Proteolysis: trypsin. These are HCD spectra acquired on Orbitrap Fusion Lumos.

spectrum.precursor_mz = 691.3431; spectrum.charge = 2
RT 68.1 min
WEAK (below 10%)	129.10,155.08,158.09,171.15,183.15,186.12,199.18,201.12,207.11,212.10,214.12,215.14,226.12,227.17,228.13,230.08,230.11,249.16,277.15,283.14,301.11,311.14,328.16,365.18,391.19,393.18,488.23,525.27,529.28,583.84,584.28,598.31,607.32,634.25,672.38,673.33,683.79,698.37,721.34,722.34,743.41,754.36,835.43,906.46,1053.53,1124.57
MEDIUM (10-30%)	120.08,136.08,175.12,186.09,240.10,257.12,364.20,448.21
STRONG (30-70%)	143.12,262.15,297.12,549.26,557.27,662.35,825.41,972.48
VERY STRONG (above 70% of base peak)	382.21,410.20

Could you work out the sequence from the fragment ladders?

Precursor at m/z 691.3431 and 2+, hence neutral mass 1380.672 Da.

With water plus a proton (19.018) as the starting point, the y ladder from the C-terminus reads:
y1 175.12: +156.10 = R
y2 262.15: +87.03 = S
y3 391.19: +129.04 = E
y4 448.21: +57.02 = G
y5 549.26: +101.05 = T
y6 662.35: +113.09 = L/I
y7 825.41: +163.06 = Y
y8 972.48: +147.07 = F
Beyond the last y ion, up to the whole peptide (MH+): 409.20 = residues left unassigned

From the N-terminus, the b series, with one proton (1.007) as its origin:
b(n) 240.10: +239.09 = residues left unassigned
b(n) 297.12: +57.02 = G
b(n) 410.20: +113.08 = L/I
b(n) 557.27: +147.07 = F

These steps get as far as (239.09 Da)GLFYLTGESR, leaving the gaps open. Any L could be I.

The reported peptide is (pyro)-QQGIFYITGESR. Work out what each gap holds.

The gap of 239.09 is (pyro)-QQ, calculated 239.091.
The peptide's calculated mass is 1380.667 Da.

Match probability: 99%
Peak assignments:
immonium F: 120.08
immonium Y: 136.08
y1-NH3: 158.09
y1: 175.12
internal QG: 186.09
a2: 212.10
internal IT: 215.14
b2: 240.10
internal YI-CO: 249.16
y2: 262.15
internal YI: 277.15
internal FY-CO: 283.14
b3: 297.12
internal FY: 311.14
a4: 382.21
y3: 391.19
b4-NH3: 393.18
b4: 410.20
y4: 448.21
internal FYIT: 525.27
a5: 529.28
y5: 549.26
b5: 557.27
y6: 662.35
y7: 825.41
y8: 972.48
y10-H2O: 1124.57